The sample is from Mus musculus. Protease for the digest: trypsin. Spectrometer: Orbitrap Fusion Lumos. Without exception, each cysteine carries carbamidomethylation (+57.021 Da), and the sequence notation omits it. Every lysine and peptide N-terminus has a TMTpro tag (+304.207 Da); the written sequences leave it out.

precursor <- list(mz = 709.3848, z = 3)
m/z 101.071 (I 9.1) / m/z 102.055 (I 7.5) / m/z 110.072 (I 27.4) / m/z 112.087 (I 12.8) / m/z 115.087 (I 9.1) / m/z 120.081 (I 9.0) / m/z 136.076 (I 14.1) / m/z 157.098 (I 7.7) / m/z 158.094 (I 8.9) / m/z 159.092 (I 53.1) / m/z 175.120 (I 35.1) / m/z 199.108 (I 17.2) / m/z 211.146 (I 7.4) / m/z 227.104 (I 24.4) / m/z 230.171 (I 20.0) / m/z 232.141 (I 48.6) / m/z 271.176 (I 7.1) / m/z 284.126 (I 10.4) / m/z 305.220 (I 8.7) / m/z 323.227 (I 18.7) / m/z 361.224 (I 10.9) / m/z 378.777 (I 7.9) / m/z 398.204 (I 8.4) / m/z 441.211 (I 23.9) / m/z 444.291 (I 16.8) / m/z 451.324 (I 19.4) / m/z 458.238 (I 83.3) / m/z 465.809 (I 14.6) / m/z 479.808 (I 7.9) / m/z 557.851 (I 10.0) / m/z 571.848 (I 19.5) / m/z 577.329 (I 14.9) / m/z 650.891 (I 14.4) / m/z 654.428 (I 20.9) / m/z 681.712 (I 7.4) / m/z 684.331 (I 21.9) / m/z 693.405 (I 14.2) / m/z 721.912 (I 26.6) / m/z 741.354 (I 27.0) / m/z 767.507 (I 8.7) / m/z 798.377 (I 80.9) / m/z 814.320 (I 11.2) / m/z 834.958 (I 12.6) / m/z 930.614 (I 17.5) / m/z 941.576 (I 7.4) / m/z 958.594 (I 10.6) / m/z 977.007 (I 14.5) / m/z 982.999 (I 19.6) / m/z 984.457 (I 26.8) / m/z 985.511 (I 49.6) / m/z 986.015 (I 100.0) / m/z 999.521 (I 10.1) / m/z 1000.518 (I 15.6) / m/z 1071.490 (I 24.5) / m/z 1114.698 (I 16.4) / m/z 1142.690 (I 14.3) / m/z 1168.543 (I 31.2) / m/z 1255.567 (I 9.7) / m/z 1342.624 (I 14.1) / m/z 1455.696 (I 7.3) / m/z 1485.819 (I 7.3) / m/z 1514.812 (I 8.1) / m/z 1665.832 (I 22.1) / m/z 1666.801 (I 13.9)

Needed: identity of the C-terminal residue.
Arginine, written R.

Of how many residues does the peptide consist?
The peptide has 17 residues.

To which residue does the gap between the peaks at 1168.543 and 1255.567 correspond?
It works out to 87.024, which fits serine (S) (residue mass 87.032).

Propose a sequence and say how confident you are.
RPLLSSPSWGGPEPEGR - 99%

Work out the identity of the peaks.
102.055: immonium E, 112.087: immonium R-NH3, 158.094: y1-NH3, 159.092: immonium W, 175.120: y1, 199.108: internal PE-CO, 211.146: internal PL, 227.104: internal PE, 232.141: y2, 271.176: b2-NH3²⁺, 284.126: internal GPE, 441.211: y4-NH3, 458.238: y4, 479.808: b6²⁺, 571.848: b8²⁺, 654.428: b3-NH3, 684.331: y6, 693.405: b10²⁺, 721.912: b11²⁺, 741.354: y7, 767.507: b4-NH3, 798.377: y8, 834.958: b13²⁺, 941.576: b6-NH3, 984.457: y9, 1071.490: y10, 1114.698: a8, 1142.690: b8, 1168.543: y11, 1255.567: y12, 1455.696: y14, 1665.832: y16